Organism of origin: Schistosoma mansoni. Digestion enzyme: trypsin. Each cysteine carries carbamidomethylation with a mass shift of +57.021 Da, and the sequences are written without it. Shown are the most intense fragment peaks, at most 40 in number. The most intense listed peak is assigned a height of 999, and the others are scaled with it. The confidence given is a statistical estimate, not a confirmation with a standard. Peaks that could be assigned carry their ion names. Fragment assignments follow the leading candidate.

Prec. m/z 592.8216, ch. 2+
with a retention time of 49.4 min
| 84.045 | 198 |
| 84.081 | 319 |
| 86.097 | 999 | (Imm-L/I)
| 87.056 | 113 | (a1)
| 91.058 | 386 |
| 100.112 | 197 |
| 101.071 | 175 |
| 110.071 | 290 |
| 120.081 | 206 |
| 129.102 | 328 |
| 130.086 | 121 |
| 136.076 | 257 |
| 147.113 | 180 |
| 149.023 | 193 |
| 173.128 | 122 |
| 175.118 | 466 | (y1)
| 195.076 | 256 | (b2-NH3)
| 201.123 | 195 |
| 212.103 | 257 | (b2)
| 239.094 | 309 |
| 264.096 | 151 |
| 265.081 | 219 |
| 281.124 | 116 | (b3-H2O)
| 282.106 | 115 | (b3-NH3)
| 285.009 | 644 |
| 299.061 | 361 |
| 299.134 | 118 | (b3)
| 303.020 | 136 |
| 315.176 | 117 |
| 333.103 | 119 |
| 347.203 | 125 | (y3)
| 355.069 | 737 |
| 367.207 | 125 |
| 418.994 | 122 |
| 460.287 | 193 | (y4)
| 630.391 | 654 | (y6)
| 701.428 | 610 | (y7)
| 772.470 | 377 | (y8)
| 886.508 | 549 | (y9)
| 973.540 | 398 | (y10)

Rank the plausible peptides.
1. NPSNAAGLITAR, 99%

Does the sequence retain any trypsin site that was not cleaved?
Count: 0.

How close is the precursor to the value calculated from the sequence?
Since the calculated m/z is 592.8227, the error works out to -1.9 ppm.

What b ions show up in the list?
b2 and b3.

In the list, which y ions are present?
y1, y3, y4, y6, y7, y8, y9 and y10.